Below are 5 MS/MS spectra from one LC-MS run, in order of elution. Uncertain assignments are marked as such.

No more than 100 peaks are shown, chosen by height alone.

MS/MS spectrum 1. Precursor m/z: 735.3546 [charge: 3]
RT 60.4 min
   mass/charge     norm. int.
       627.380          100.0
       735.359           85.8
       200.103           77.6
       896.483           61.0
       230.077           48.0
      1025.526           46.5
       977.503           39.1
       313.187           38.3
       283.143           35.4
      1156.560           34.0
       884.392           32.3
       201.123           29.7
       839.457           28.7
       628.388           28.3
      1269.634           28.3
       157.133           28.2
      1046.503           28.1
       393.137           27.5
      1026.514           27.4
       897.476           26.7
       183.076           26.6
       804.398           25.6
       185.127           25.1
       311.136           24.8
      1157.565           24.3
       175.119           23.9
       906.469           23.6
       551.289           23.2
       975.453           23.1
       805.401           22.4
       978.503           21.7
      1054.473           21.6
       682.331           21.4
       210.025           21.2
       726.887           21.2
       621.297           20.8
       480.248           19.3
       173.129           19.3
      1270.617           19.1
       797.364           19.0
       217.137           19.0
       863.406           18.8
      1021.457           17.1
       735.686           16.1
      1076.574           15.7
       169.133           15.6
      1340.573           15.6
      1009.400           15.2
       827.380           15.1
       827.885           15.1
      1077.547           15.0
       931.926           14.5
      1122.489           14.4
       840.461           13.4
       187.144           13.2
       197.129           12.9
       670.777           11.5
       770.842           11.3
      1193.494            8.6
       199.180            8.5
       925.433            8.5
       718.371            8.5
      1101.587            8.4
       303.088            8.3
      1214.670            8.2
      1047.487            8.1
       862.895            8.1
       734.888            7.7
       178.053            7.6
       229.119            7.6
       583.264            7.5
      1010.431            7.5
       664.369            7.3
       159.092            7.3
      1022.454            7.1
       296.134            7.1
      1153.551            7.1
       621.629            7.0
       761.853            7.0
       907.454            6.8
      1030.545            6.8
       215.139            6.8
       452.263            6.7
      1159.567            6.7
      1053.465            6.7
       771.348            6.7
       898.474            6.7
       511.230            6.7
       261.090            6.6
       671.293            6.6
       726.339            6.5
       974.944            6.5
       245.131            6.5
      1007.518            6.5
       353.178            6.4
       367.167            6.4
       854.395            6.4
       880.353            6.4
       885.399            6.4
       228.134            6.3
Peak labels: a2 = 157.133; y1 = 175.119; b2 = 185.127; a5 = 452.263; b5 = 480.248; y8^2 = 511.230; b6 = 551.289; y4 = 583.264; b7 = 664.369; y11^2 = 670.777; y5 = 682.331; b15^2 = 761.853; y13^2 = 770.842; y13^2 isotope = 771.348; y6 = 797.364; y14^2 = 827.380; y14^2 isotope = 827.885; y15-17^2 = 854.395; y15^2 = 862.895; y7 = 884.392; y7 isotope = 885.399; y17^2 = 974.944; y8 = 1021.457; y8 isotope = 1022.454; y10 = 1193.494; y11 = 1340.573
Putative peptide: ALASHALSIFGDHSDVYAC[+71.0371]R
Posterior probability: 70%

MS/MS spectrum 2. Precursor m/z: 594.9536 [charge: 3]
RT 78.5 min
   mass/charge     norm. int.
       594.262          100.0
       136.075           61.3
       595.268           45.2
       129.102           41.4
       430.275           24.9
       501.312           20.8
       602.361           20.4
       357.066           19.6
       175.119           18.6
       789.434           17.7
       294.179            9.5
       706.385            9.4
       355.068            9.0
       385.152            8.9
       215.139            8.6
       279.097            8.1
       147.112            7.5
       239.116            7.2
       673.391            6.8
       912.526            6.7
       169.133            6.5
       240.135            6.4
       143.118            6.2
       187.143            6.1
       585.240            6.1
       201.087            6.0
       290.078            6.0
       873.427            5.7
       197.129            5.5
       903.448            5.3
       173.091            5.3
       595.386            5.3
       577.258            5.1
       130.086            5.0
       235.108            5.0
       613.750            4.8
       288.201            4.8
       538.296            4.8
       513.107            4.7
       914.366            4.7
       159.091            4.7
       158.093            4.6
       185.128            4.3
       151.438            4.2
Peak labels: immonium Y = 136.075; y1-17 = 158.093; internal-AT = 173.091; y1 = 175.119; internal-IA = 185.128; internal-AE = 201.087; internal-YD = 279.097; y2 = 288.201; b2 = 290.078; b3-18 = 385.152; y4 = 430.275; y5 = 501.312; b5-18 = 585.240; y6 = 602.361; y7 = 673.391; y9 = 903.448
Putative peptide: EC[+57.0215]IAEIYDDATAAAIR as its M+1 isotope
Posterior probability: 99%
Monoisotopic mass: 1780.8302 Da | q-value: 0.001

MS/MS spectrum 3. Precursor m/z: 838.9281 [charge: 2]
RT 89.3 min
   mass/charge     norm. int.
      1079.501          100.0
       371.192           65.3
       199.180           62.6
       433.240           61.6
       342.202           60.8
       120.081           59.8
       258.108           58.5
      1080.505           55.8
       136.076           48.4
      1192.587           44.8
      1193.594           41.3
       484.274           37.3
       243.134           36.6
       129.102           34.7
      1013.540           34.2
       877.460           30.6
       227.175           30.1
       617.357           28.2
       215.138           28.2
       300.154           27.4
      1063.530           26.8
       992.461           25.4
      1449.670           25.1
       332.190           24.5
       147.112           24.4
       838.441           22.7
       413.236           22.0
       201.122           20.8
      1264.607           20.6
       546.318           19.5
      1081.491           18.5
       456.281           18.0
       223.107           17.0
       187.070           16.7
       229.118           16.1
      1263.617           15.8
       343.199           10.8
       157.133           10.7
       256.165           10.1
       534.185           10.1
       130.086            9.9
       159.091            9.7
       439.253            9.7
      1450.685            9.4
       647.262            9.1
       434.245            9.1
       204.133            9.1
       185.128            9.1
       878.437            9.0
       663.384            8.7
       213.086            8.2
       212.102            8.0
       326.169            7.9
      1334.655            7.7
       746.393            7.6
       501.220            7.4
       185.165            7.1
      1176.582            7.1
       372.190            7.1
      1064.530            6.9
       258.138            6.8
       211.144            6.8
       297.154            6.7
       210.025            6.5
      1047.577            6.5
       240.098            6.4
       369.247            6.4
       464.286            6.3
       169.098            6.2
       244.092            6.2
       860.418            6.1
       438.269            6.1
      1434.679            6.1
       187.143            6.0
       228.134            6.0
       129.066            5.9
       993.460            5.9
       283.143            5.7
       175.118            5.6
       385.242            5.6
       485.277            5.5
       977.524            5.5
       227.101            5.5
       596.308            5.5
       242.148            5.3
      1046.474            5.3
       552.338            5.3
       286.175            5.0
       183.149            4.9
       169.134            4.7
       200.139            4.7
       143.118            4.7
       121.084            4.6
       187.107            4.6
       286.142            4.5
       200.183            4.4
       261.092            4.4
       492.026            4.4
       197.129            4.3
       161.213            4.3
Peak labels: y1-18 = 129.102; y1-17 = 130.086; y1 = 147.112; internal-AI-28 = 157.133; internal-AI = 185.128; internal-DA = 187.070; internal-IT-28 = 187.143; internal-IT-18 = 197.129; a2 = 199.180; a2 isotope = 200.183; internal-IS = 201.122; internal-IT = 215.138; b2 = 227.175; internal-LD = 229.118; internal-AAI = 256.165; internal-DAA = 258.108; internal-AIT = 286.175; internal-LDA = 300.154; y3 = 332.190; b3 = 342.202; internal-AAIS = 343.199; internal-LDAA = 371.192; a4 = 385.242; b4 = 413.236; y4 = 433.240; y4 isotope = 434.245; a5 = 456.281; b5 = 484.274; b5 isotope = 485.277; y5 = 546.318; y6 = 617.357; y7 = 746.393; y8-17 = 860.418; y8 = 877.460; y9 = 992.461; y9 isotope = 993.460; y10 = 1079.501; y10 isotope = 1080.505; y11 = 1192.587; y11 isotope = 1193.594; y12 = 1263.617; y13 = 1334.655; y14 = 1449.670; y14 isotope = 1450.685
Putative peptide: LLDAAISDMEAITGQK as its M+1 isotope
Posterior probability: 99%
Monoisotopic mass: 1674.8498 Da | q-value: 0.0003

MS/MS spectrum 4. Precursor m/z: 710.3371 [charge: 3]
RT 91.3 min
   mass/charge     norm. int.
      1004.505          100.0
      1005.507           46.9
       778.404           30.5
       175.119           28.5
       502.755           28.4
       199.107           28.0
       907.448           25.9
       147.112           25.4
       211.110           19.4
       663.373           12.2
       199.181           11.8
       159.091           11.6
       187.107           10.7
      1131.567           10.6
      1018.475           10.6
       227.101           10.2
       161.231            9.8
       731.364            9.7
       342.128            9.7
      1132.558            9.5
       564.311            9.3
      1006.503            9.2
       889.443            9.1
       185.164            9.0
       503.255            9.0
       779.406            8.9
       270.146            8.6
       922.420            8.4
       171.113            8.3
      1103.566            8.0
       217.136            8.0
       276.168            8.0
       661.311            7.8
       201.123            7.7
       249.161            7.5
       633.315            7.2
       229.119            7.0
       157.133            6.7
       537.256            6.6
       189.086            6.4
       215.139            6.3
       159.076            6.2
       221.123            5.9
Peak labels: internal-PT-28 = 171.113; y1 = 175.119; internal-PT = 199.107; internal-PE = 227.101; internal-PED = 342.128; y8^2 = 502.755; y8^2 isotope = 503.255; y4 = 564.311; y5 = 663.373; y6 = 778.404; y6 isotope = 779.406; y7-18 = 889.443; y7 = 907.448; y8 = 1004.505; y8 isotope = 1005.507; y8 2nd isotope = 1006.503; y9 = 1103.566
Putative peptide: DSYPTEQGFVPEDVFLER as its M+1 isotope
Posterior probability: 90%
Monoisotopic mass: 2126.9797 Da | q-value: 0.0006

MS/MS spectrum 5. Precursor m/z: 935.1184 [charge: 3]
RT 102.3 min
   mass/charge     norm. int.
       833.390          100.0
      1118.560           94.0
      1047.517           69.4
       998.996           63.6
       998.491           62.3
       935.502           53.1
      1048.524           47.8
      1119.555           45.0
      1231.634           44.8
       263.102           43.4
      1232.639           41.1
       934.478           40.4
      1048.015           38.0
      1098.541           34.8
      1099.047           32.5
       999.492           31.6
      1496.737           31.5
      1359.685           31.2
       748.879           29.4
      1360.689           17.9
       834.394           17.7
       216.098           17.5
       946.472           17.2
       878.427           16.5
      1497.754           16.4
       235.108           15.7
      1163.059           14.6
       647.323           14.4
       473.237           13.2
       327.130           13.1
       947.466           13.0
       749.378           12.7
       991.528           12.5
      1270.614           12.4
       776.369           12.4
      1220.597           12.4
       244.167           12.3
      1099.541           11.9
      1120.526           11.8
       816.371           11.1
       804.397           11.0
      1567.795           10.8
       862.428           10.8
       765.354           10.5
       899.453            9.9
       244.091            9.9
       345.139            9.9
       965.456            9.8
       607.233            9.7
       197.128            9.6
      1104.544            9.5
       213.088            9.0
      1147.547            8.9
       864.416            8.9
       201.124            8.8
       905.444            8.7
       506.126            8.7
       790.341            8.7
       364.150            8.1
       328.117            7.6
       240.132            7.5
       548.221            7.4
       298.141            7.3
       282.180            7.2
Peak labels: internal-TV = 201.124; internal-TN = 216.098; a2 = 235.108; internal-NE = 244.091; b2 = 263.102; internal-TNE-18 = 327.130; internal-TNE = 345.139; b3 = 364.150; b5 = 607.233; y5 = 647.323; y13^2 = 748.879; y13^2 isotope = 749.378; y6 = 776.369; y7-17 = 816.371; y7 = 833.390; y7 isotope = 834.394; b16^2 = 878.427; y16^2 = 905.444; y8 = 946.472; y18^2 = 998.491; y18^2 isotope = 998.996; y18^2 2nd isotope = 999.492; y9 = 1047.517; y9 isotope = 1048.524; y20^2 = 1098.541; y20^2 isotope = 1099.047; y20^2 2nd isotope = 1099.541; y10 = 1118.560; y10 isotope = 1119.555; y21^2 = 1163.059; y11 = 1231.634; y11 isotope = 1232.639; y23^2 = 1270.614; y12 = 1359.685; y12 isotope = 1360.689; y13 = 1496.737; y14 = 1567.795
Putative peptide: FDTNETVGEELAHQIATIGENMNIR as its M+1 isotope
Posterior probability: 99%
Monoisotopic mass: 2801.3290 Da | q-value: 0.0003

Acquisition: Digest: trypsin. MS used: Q Exactive HF.